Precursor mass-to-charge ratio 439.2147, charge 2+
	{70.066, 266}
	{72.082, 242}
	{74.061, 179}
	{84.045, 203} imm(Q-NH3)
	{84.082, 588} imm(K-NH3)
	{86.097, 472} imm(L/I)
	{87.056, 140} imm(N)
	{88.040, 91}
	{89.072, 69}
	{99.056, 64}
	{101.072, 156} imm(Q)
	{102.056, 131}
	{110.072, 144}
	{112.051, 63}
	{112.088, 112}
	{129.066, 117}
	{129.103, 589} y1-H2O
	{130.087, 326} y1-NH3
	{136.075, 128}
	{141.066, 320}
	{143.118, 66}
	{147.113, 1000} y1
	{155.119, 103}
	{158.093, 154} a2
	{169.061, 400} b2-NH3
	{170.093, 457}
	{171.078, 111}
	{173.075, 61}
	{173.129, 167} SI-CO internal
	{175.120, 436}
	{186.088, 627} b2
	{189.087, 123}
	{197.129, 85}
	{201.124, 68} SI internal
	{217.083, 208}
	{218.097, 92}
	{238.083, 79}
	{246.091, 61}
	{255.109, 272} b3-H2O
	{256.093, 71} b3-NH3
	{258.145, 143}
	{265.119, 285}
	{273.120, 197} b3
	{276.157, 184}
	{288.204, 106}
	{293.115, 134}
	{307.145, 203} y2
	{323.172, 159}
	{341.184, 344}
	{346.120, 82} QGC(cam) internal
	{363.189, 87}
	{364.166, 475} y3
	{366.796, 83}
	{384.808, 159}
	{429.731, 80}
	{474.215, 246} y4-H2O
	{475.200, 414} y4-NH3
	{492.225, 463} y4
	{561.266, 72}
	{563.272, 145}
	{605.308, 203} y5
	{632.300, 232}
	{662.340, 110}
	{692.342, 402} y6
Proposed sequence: ANSIQGC(cam)K, probability 0.99
Elemental formula: C34H60N12O13S | Theoretical neutral mass: 876.4124 Da | Error: +2.8 ppm | Source protein: Coiled-coil domain-containing protein 25 (CCDC25, Q86WR0) | Species: Homo sapiens | Neutral mass: 876.415 Da | Order not shown by the fragments: A1-N2

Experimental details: Species of origin: Homo sapiens. Sample details: time: 7 h; method: label-free. Proteins were cut into peptides with trypsin. The data were collected using HCD fragmentation.